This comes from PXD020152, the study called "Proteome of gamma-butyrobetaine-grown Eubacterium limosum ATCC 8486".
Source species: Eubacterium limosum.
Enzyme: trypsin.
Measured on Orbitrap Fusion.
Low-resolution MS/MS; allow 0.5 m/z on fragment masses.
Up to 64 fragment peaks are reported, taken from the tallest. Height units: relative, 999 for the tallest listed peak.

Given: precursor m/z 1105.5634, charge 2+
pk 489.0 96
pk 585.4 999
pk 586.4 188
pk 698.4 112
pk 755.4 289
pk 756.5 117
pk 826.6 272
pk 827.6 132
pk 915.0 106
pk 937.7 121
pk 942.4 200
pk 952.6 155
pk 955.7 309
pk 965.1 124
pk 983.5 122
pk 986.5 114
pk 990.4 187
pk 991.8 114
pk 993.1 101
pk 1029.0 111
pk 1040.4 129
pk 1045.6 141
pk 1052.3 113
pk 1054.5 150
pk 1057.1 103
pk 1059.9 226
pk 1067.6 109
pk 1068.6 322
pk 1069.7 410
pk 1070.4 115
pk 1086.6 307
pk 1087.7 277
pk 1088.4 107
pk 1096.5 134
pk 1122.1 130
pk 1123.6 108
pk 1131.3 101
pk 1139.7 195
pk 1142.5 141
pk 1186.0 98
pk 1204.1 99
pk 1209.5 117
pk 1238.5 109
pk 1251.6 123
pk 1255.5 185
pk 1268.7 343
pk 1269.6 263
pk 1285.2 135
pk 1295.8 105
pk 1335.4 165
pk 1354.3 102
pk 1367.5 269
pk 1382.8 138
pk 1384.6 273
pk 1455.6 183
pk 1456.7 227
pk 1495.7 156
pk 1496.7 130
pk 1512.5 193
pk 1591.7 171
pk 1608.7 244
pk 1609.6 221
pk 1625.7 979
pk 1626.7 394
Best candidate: DELNNENLEALEAGLPN(+0.98)LLK
Confidence: 90%
Mods: deamidation on N17
Calculated monoisotopic mass: 2209.1114 Da
Precursor error: +0.4 ppm
Intensity explained: 55%
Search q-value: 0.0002
Order not fixed by the main ion series: D1-E2, L3-L8, P16-K20
Assignments:
pk 489.0 96 <?>
pk 585.4 999 <y5>
pk 586.4 188 <?>
pk 698.4 112 <y6>
pk 755.4 289 <y7>
pk 756.5 117 <y7 13C>
pk 826.6 272 <y8>
pk 827.6 132 <y8 13C>
pk 915.0 106 <?>
pk 937.7 121 <?>
pk 942.4 200 <b8>
pk 952.6 155 <?>
pk 955.7 309 <y9>
pk 965.1 124 <?>
pk 983.5 122 <y18++>
pk 986.5 114 <?>
pk 990.4 187 <?>
pk 991.8 114 <?>
pk 993.1 101 <?>
pk 1029.0 111 <?>
pk 1040.4 129 <?>
pk 1045.6 141 <?>
pk 1052.3 113 <?>
pk 1054.5 150 <b9-NH3>
pk 1057.1 103 <?>
pk 1059.9 226 <?>
pk 1067.6 109 <?>
pk 1068.6 322 <y10>
pk 1069.7 410 <?>
pk 1070.4 115 <?>
pk 1086.6 307 <?>
pk 1087.7 277 <?>
pk 1088.4 107 <?>
pk 1096.5 134 <precursor-H2O++>
pk 1122.1 130 <?>
pk 1123.6 108 <?>
pk 1131.3 101 <?>
pk 1139.7 195 <y11>
pk 1142.5 141 <b10>
pk 1186.0 98 <?>
pk 1204.1 99 <?>
pk 1209.5 117 <?>
pk 1238.5 109 <b11-NH3>
pk 1251.6 123 <?>
pk 1255.5 185 <b11>
pk 1268.7 343 <y12>
pk 1269.6 263 <y12 13C>
pk 1285.2 135 <?>
pk 1295.8 105 <?>
pk 1335.4 165 <?>
pk 1354.3 102 <?>
pk 1367.5 269 <?>
pk 1382.8 138 <?>
pk 1384.6 273 <b12>
pk 1455.6 183 <b13>
pk 1456.7 227 <?>
pk 1495.7 156 <y14 or b14-NH3>
pk 1496.7 130 <?>
pk 1512.5 193 <b14>
pk 1591.7 171 <?>
pk 1608.7 244 <b15-NH3>
pk 1609.6 221 <b15-NH3 13C>
pk 1625.7 979 <b15>
pk 1626.7 394 <b15 13C>